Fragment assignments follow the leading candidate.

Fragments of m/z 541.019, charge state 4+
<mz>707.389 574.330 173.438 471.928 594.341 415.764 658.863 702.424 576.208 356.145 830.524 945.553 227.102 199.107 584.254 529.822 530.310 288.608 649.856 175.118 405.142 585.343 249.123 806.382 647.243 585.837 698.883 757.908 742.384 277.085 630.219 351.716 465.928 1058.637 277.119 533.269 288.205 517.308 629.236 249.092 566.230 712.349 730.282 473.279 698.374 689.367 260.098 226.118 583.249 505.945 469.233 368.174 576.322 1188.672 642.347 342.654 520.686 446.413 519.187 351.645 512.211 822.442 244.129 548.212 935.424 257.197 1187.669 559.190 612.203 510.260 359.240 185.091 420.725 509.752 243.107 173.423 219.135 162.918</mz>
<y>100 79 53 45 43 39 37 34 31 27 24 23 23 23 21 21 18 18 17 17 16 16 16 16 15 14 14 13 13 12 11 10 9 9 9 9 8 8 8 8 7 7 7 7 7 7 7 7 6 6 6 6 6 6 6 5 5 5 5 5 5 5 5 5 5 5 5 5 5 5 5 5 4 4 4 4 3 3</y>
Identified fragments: 175.118: y1; 288.205: y2; 359.240: y3; 517.308: y5; 574.330: y6; 702.424: y7; 351.716: y7^2+; 830.524: y8; 415.764: y8^2+; 945.553: y9; 473.279: y9^2+; 1058.637: y10; 529.822: y10^2+; 1187.669: y11; 594.341: y11^2+; 658.863: y12^2+; 707.389: y13^2+; 471.928: y13^3+; 757.908: y14^2+; 277.085: b2; 405.142: b3; 519.187: b4; 576.208: b5; 647.243: b6; 585.343: y11-H2O^2+; 585.837: y11-NH3^2+; 649.856: y12-H2O^2+; 698.374: y13-H2O^2+; 698.883: y13-NH3^2+; 512.211: b5-CH4SO; 559.190: b5-NH3; 583.249: b6-CH4SO; 629.236: b6-H2O; 630.219: b6-NH3; 730.282: b7-H2O; 249.092: a2; 548.212: a5; 199.107: int TP; 227.102: int PE; 243.107: int QN; 244.129: int DK; 257.197: int KK; 356.145: int PEE; 469.233: int PEEL; 584.254: int PEELD; 712.349: int PEELDK; 1188.672: y11 isotope
Best hit: M(+15.99)EQNGATPEELDKKGTGALR
Posterior probability: 0.99
Other contenders: none
Elemental formula: C88H149N27O34S
Intensity explained: 76%
Protein match: Probable nitronate monooxygenase (fabK, Q18B39)
Position in protein: 242-261
Protein's organism: Clostridioides difficile
Measured neutral mass: 2160.047 Da

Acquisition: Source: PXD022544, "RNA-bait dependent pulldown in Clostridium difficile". Species of origin: Clostridioides difficile 630. Experimental condition: strain: 630; material: cell lysate; extract: RNA-bait pull-down eluate (streptavidin beads). Proteolysis: trypsin. Mass spectrometer: Orbitrap Fusion. Fragmentation method: HCD.